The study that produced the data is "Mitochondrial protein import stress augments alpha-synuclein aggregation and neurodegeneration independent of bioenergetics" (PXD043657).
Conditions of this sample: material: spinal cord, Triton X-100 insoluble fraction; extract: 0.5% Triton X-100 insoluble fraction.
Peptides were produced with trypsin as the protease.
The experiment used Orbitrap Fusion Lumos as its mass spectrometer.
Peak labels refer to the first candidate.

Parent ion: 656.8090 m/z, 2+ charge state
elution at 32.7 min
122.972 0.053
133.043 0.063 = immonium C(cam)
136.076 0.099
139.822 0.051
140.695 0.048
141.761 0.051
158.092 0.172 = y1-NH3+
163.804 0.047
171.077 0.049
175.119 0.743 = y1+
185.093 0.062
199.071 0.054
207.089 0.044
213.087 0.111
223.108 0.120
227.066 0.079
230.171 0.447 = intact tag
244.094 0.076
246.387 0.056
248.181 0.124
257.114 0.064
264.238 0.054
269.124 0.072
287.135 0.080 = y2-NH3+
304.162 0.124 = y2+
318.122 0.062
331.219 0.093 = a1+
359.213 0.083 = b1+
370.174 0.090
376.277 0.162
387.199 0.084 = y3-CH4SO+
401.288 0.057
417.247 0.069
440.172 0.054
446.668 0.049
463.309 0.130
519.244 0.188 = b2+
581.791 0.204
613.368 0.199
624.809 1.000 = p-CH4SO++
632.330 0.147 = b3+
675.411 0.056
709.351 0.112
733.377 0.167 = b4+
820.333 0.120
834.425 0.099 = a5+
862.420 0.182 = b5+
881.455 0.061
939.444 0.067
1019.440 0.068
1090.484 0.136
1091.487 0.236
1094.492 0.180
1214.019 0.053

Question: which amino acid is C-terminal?
Arginine, symbol R.

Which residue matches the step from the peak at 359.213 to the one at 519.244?
Gap of 160.031 observed, consistent with residue mass 160.031 for cysteine (C) with carbamidomethylation.

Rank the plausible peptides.
[TMT6plex]-EC[Carbamidomethyl]LTEM[Oxidation]ER
Conf.: almost certain

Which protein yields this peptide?
Glucose-induced degradation protein 8 homolog (Gid8, Q9D7M1), residues 138 to 145.

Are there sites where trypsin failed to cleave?
None.